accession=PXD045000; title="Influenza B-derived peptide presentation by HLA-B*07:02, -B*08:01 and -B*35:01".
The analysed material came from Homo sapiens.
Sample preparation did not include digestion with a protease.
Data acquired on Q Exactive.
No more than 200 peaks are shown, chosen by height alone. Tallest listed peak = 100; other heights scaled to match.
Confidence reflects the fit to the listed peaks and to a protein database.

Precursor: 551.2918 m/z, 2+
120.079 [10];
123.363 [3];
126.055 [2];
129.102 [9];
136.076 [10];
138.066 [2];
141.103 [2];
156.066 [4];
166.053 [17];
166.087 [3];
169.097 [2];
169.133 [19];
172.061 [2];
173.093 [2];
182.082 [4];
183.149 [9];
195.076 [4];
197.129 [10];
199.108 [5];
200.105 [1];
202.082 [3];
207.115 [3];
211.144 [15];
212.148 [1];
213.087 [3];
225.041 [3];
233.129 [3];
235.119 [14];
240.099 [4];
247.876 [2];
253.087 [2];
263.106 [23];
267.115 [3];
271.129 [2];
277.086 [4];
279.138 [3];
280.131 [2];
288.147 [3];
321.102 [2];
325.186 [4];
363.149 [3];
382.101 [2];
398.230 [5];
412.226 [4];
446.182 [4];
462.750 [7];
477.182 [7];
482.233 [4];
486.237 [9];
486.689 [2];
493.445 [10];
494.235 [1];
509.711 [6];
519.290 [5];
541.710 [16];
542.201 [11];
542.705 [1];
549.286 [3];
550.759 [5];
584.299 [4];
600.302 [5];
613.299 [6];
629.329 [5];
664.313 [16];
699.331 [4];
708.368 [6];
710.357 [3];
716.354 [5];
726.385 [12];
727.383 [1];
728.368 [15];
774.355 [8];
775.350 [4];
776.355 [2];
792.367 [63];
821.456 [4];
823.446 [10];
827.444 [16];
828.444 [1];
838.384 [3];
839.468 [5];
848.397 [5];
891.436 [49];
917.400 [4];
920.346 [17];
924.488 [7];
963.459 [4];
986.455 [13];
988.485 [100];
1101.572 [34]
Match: LPVQDRNLM[+15.9949]
Match confidence: almost certain
Modifications: oxidation on M9
Cleavages seen: 7 of 8
Protein match: Histone-lysine N-methyltransferase 2A (KMT2A, Q03164)
Taxon: Homo sapiens
Precursor neutral mass: 1100.569 Da
Stretches of unproven order: R6-N7
Identified fragments:
mz,ion
166.05,y1+
279.14,y2+
549.29,y4+
664.31,y5+
792.37,y6+
891.44,y7+
988.49,y8+
211.14,b2+
823.45,b7+
412.23,b7++
728.37,y6-CH4SO+
774.36,y6-H2O+
827.44,y7-CH4SO+
924.49,y8-CH4SO+
486.24,y8-NH3++
183.15,a2+
519.29,p-CH4SO++
1101.57,p+
169.13,internal-PV-CO
197.13,internal-PV
325.19,internal-PVQ
710.36,internal-PVQDRN
212.15,b2+ isotope
828.44,y7-CH4SO+ isotope